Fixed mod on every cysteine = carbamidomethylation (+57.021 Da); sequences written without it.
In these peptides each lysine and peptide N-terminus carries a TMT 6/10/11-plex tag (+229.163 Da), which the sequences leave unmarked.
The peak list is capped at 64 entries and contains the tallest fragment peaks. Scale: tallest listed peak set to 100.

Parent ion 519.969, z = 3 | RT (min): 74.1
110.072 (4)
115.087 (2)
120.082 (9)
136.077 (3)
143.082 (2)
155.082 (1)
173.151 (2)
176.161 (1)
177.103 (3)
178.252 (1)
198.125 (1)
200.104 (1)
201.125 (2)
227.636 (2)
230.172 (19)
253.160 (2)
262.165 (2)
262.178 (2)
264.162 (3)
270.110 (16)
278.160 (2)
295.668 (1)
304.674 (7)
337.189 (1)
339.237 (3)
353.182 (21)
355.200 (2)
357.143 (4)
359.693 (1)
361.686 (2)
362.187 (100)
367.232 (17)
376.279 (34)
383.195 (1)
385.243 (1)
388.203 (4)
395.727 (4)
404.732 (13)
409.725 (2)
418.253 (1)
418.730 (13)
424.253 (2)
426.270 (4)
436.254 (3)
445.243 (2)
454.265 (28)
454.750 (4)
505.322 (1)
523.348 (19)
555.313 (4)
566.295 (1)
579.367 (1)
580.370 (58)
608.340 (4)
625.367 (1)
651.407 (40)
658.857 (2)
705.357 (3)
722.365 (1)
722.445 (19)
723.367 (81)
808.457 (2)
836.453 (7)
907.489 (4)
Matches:
1. HSPGDIAAGFK [very strong]
Modifications: only the fixed ones
Molecular formula: C65[13C]8H114N16[15N]2O19
Intensity explained: 89%
Bond coverage: 9 of 10
From protein: Stage 0 sporulation protein A homolog (Dhaf_1567, B8FP92)
Organism: Desulfitobacterium hafniense
Measured neutral mass: 1556.885 Da
Identified fragments: 362.187 b5^2; 723.367 b5; 580.370 y3; 651.407 y4; 376.279 y1; 454.265 b2; 353.182 b5-H2O^2; 722.445 y5; 523.348 y2; 230.172 tag ion; 367.232 b1; 270.110 int PGD; 418.730 b6^2; 120.082 imm F; 836.453 b6; 304.674 b4^2; 426.270 a2; 608.340 b4; 357.143 int SPGD; 907.489 b7; 110.072 imm H; 705.357 b5-H2O; 436.254 b2-H2O; 339.237 a1; 115.087 int AA-CO; 262.178 y2^2; 143.082 int AA; 409.725 b6-H2O^2; 227.636 b2^2; 808.457 a6; 445.243 b7-H2O^2; 200.104 int AAG; 295.668 b4-H2O^2; 383.195 int PGDI; 155.082 int PG

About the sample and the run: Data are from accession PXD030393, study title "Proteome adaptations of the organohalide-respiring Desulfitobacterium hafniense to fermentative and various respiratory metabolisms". Taxonomy: Desulfitobacterium hafniense DCB-2. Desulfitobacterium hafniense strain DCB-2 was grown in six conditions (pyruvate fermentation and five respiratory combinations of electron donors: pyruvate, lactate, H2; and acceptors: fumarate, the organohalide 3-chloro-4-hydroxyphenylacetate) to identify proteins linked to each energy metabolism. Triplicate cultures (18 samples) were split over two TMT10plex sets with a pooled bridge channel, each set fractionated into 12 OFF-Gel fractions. Conditions of this sample: strain: DCB-2; material: cells; extract: OFF-Gel peptide fraction; fraction: 09. Protease used: trypsin. The spectra come from Orbitrap Fusion Lumos, and fragmentation was by HCD.